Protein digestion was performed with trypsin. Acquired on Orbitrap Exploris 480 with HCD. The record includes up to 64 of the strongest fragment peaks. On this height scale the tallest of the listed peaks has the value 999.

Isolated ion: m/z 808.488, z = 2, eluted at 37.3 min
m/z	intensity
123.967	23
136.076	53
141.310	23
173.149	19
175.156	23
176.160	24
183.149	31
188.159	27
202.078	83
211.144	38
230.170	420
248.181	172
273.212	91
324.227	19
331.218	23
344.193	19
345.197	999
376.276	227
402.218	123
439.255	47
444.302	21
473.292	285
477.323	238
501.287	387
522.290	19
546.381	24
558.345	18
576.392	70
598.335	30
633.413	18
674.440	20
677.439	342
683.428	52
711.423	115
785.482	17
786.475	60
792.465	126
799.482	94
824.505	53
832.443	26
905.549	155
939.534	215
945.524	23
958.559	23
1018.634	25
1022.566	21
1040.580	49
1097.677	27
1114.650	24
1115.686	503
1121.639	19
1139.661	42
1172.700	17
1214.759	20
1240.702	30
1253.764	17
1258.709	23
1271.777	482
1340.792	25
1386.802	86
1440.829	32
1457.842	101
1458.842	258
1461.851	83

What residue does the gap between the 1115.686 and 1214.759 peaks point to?
Peak-to-peak difference 99.073; matches valine (V), residue mass 99.068.

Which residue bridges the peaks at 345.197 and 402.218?
Subtraction gives 57.021, which matches the residue mass of glycine (G) (57.021).

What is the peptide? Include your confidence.
(+229.16)-N(+0.98)GVPILDTVTK(+229.16)
Match probability: 0.99

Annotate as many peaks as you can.
183.149 (internal PI-28) | 211.144 (internal PI) | 230.170 (whole tag) | 324.227 (internal PIL) | 345.197 (b1) | 376.276 (y1) | 402.218 (b2) | 439.255 (internal PILD) | 473.292 (a3) | 477.323 (y2) | 501.287 (b3) | 558.345 (y8^2) | 576.392 (y3) | 598.335 (b4) | 677.439 (y4) | 683.428 (a5) | 711.423 (b5) | 792.465 (y5) | 799.482 (precursor-18^2) | 824.505 (b6) | 905.549 (y6) | 939.534 (b7) | 1018.634 (y7) | 1022.566 (b8-18) | 1040.580 (b8) | 1097.677 (y8-18) | 1115.686 (y8) | 1121.639 (b9-18) | 1214.759 (y9) | 1240.702 (b10) | 1253.764 (y10-18) | 1271.777 (y10)

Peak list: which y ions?
y1, y2, y3, y4, y5, y6, y7, y8, y9 and y10.

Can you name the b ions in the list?
b1, b2, b3, b4, b5, b6, b7, b8 and b10.